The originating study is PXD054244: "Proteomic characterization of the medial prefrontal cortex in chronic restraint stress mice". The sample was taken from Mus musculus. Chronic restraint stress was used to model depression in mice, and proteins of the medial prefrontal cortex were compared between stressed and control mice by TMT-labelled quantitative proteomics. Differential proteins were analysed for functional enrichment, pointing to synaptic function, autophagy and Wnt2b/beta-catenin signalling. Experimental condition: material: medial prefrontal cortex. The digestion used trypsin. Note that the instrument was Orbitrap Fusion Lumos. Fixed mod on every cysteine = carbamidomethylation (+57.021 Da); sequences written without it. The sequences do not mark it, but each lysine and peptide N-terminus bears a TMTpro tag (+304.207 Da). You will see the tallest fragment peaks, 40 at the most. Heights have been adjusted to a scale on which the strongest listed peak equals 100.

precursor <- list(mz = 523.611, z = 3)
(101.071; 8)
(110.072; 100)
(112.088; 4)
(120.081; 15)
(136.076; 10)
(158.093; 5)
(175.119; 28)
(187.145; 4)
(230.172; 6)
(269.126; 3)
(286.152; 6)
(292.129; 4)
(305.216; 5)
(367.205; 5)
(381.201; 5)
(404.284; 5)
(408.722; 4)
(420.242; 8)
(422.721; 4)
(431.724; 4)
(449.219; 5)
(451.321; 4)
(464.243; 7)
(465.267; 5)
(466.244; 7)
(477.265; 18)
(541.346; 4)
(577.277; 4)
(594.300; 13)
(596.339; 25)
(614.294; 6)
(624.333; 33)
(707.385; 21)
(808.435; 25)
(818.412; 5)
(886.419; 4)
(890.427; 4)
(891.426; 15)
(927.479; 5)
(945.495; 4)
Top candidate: DGFHTLQYQR
ID confidence: confident, 99%
Close rivals: -
Modified residues: only the fixed ones
Explained intensity: 83%
Bonds covered: 8 of 9
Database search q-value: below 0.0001
Precursor neutral mass: 1567.811 Da
Residues whose order the peaks leave open: Y8-Q9
Marked peaks: 101.07 -> immonium Q, 110.07 -> immonium H, 112.09 -> immonium R-17, 120.08 -> immonium F, 136.08 -> immonium Y, 158.09 -> y1-17, 175.12 -> y1, 286.15 -> y2-17, 292.13 -> int QY, 305.22 -> whole tag, 381.20 -> b4^2, 420.24 -> b1, 422.72 -> b5-18^2, 431.72 -> b5^2, 449.22 -> y3-17, 464.24 -> y7-18^2, 466.24 -> y3, 477.27 -> b2, 577.28 -> y4-17, 594.30 -> y4, 596.34 -> a3, 624.33 -> b3, 707.39 -> y5, 808.44 -> y6, 927.48 -> y7-18, 945.50 -> y7